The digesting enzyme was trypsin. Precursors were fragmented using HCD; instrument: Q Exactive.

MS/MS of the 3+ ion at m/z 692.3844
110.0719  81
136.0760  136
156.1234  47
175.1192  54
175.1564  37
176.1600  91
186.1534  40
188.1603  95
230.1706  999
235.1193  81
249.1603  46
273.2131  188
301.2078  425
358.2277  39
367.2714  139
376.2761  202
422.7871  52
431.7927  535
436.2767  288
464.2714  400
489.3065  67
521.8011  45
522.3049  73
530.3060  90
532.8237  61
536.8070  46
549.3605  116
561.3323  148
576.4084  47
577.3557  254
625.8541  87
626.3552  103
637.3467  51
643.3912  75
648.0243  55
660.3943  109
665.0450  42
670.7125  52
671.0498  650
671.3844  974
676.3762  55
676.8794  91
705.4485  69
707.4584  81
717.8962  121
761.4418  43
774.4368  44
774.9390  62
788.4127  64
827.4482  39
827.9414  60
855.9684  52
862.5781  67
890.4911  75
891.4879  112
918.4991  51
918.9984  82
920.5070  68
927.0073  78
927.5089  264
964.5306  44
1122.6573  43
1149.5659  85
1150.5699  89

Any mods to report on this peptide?
Yes, the peptide carries a TMT 6/10/11-plex tag on the N-terminus, oxidation on M4, a TMT 6/10/11-plex tag on K11 and a TMT 6/10/11-plex tag on K12.

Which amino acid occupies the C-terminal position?
Lysine [K].

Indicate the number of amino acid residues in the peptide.
12 amino acid residues.

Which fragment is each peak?
376.2761	y1+ +K[+229.1629]
367.2714	y2++ +K[+229.1629]
862.5781	y3+ +E
431.7927	y3++
489.3065	y4++ +D
532.8237	y5++ +S
561.3323	y6++ +G
625.8541	y7++ +E
676.3762	y8++ +T
301.2078	b1+ +[+229.1629]-A
464.2714	b2+ +Y
577.3557	b3+ +L
422.7871	y3-H2O++
660.3943	b4-CH4SO+
761.4418	b5-CH4SO+
1149.5659	b9-CH4SO+
273.2131	a1+
436.2767	a2+
549.3605	a3+
671.0498	precursor-CH4SO+++
136.0760	Imm-Y
230.1706	intact tag
626.3552	y7++ 13C
671.3844	precursor-CH4SO+++ 13C
1150.5699	b9-CH4SO+ 13C

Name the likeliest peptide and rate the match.
[+229.1629]-AYLM[+15.9949]TEGSDEK[+229.1629]K[+229.1629], probability 99%